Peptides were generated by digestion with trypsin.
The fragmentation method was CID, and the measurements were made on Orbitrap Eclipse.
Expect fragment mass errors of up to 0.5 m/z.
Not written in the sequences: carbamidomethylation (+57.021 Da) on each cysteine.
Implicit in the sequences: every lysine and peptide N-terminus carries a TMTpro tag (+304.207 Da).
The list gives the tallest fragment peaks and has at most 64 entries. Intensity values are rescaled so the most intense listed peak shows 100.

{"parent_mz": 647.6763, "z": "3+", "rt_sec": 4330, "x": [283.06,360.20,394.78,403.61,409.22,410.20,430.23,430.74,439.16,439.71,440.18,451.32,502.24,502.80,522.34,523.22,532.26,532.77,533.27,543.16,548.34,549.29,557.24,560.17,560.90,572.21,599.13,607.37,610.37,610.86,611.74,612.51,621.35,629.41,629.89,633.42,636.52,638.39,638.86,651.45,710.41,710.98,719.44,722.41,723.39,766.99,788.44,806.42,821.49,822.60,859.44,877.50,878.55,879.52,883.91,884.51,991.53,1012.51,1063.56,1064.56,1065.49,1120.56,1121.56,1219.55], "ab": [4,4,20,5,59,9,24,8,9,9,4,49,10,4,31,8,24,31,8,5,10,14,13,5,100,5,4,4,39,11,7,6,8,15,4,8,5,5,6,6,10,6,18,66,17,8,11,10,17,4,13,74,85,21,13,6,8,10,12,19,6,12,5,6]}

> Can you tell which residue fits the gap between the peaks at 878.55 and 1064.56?
The gap equals 186.01 and corresponds to tryptophan (W), which has a residue mass of 186.08.

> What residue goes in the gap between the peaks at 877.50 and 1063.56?
Observed difference: 186.06. Matching residue: tryptophan (W). Residue mass: 186.08.

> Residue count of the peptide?
Number of residues: 15.

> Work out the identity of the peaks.
409.22 is y3 | 522.34 is y4 | 651.45 is y5 | 722.41 is y6 | 821.49 is y7 | 878.55 is y8 | 439.71 is y8²⁺ | 1064.56 is y9 | 549.29 is b2 | 719.44 is b4 | 806.42 is b5 | 877.50 is b6 | 1063.56 is b7 | 1120.56 is b8 | 560.90 is b8²⁺ | 1219.55 is b9 | 610.37 is b9²⁺ | 710.41 is b11²⁺ | 766.99 is b12²⁺ | 883.91 is b14²⁺ | 633.42 is y5-H2O | 638.39 is y12-H2O²⁺ | 788.44 is b5-H2O | 859.44 is b6-H2O | 532.77 is y9²⁺ or b7²⁺ | 410.20 is y3 13C | 523.22 is y4 13C | 723.39 is y6 13C | 822.60 is y7 13C | 879.52 is y8 13C | 1065.49 is y9 13C | 1121.56 is b8 13C

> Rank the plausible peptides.
DEVASAWGVAELPHR
Conf.: almost certain, 99%

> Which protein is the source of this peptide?
NADH-quinone oxidoreductase (KY5_4713, A0A291QDF5), residues 552 to 566.

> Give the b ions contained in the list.
b2, b4, b5, b6, b7, b8, b9, b11, b12 and b14.